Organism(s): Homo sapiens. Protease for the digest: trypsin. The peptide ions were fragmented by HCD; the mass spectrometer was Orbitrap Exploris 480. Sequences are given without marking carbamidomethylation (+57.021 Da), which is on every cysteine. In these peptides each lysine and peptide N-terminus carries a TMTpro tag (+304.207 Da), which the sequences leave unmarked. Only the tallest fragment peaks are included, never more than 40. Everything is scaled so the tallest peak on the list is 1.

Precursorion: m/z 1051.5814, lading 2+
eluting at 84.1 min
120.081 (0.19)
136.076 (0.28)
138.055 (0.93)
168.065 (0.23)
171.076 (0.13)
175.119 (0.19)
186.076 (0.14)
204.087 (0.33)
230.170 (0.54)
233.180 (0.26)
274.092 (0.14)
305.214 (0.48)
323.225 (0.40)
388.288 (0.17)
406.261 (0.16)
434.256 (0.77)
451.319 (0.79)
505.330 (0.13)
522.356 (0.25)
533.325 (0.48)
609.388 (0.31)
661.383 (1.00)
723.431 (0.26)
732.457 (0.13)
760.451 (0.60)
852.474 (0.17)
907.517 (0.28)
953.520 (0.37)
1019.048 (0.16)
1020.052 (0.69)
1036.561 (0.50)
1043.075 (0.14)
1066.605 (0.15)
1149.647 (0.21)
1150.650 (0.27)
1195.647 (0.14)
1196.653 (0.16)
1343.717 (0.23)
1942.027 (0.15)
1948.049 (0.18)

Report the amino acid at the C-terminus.
Lysine [K].

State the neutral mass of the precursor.
Take the m/z, subtract 1.00728, multiply what remains by 2, and you get 2101.148 Da.

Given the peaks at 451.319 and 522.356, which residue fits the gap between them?
Measured gap 71.037 versus residue mass 71.037: a match to alanine (A).

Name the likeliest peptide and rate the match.
#1 EVQVFEITENSAK	99%

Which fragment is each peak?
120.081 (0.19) imm(F)
136.076 (0.28) n/a
138.055 (0.93) n/a
168.065 (0.23) n/a
171.076 (0.13) n/a
175.119 (0.19) n/a
186.076 (0.14) n/a
204.087 (0.33) n/a
230.170 (0.54) n/a
233.180 (0.26) n/a
274.092 (0.14) n/a
305.214 (0.48) cleaved tag
323.225 (0.40) n/a
388.288 (0.17) n/a
406.261 (0.16) a1
434.256 (0.77) b1
451.319 (0.79) y1
505.330 (0.13) a2
522.356 (0.25) y2
533.325 (0.48) b2
609.388 (0.31) y3
661.383 (1.00) b3
723.431 (0.26) y4
732.457 (0.13) a4
760.451 (0.60) b4
852.474 (0.17) y5
907.517 (0.28) b5
953.520 (0.37) y6
1019.048 (0.16) n/a
1020.052 (0.69) n/a
1036.561 (0.50) b6
1043.075 (0.14) prec-NH3 2+
1066.605 (0.15) y7
1149.647 (0.21) b7
1150.650 (0.27) b7 iso1
1195.647 (0.14) y8
1196.653 (0.16) y8 iso1
1343.717 (0.23) n/a
1942.027 (0.15) n/a
1948.049 (0.18) n/a

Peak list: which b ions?
b1, b2, b3, b4, b5, b6 and b7.

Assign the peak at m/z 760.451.
The m/z 760.451 peak is b4, meaning the first 4 residues (EVQV), charge 1+.